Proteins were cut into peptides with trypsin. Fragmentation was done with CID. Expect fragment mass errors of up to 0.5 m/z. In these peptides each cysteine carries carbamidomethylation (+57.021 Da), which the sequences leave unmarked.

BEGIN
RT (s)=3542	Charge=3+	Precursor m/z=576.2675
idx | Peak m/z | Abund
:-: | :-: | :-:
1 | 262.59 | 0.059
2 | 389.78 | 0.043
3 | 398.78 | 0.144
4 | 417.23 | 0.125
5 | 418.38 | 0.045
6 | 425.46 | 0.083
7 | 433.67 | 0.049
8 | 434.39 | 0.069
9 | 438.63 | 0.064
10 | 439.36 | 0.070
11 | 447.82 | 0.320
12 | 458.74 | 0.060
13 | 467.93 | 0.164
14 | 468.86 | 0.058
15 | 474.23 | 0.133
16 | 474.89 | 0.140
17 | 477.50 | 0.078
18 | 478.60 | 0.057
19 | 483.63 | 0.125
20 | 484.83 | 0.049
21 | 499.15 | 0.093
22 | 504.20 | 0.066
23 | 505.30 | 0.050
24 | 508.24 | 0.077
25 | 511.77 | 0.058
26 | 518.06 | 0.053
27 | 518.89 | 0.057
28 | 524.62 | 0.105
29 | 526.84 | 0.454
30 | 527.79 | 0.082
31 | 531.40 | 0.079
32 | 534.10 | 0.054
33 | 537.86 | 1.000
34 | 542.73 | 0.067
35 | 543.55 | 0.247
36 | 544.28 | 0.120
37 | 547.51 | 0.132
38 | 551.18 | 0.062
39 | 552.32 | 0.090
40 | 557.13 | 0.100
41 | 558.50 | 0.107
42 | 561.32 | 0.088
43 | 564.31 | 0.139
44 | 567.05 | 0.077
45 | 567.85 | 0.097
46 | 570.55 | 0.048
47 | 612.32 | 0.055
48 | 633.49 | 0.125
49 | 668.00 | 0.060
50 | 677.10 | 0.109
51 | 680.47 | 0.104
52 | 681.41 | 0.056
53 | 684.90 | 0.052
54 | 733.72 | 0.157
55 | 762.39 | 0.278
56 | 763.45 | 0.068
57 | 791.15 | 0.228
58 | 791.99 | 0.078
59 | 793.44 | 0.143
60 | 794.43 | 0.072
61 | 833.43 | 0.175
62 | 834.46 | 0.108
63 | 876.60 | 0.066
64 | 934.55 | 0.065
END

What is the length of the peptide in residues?
15 residues.

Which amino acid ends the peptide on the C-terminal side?
The residue is lysine (K).

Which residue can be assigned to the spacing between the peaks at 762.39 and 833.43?
Here the gap is 71.04, a match for alanine (A) with its residue mass of 71.04.

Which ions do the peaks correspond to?
633.49 y5; 762.39 y6; 833.43 y7; 417.23 y7^2; 934.55 y8; 467.93 y8^2; 524.62 y9^2; 508.24 b4; 680.47 b6; 793.44 b7; 447.82 b8^2; 483.63 b9^2; 612.32 b11^2; 677.10 b12^2; 733.72 b13^2; 791.15 b14^2; 398.78 b8-98^2; 434.39 b9-98^2; 681.41 b6 13C; 763.45 y6 13C; 794.43 b7 13C; 834.46 y7 13C

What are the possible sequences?
RAIS(ph)GDLTAEEELDK [0.98]

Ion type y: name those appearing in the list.
y5, y6, y7, y8 and y9.

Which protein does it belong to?
Voltage-dependent L-type calcium channel subunit alpha-1C (Cacna1c, Q01815), residues 1667 to 1681.

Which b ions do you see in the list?
b4, b6, b7, b8, b9, b11, b12, b13 and b14.